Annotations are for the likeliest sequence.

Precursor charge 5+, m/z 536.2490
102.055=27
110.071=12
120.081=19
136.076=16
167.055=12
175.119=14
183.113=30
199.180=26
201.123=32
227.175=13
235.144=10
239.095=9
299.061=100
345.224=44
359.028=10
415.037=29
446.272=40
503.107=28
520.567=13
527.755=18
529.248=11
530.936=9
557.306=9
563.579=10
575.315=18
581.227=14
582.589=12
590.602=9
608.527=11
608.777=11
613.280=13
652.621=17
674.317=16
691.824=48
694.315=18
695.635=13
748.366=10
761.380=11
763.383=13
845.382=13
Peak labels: 102.055 = a_1; 110.071 = imm H; 175.119 = y_1; 201.123 = a_2; 345.224 = y_3; 446.272 = y_4; 557.306 = y_5-H2O; 575.315 = y_5; 652.621 = y_17+++; 761.380 = y_7
Best match: EVPAHSTEVGRDHNEEEGEETGLR 90%
Theoretical neutral mass: 2676.2012 Da; Explained intensity: 28%; Cleavages seen: 6 of 23; From protein: Leucine-rich repeat flightless-interacting protein 1 (LRRFIP1, Q32MZ4); Residues: 486-509; Precursor neutral mass: 2676.209 Da

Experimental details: Sample origin: Homo sapiens. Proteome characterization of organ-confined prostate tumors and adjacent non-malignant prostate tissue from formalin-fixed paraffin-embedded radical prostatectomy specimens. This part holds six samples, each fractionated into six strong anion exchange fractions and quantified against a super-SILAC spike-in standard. Sample conditions: material: prostate tissue, FFPE radical prostatectomy; extract: whole cell protein extract, FASP digest; method: super-SILAC spike-in, SAX fractionation, Q Exactive. The peptides result from digestion with trypsin. Ions fragmented via HCD.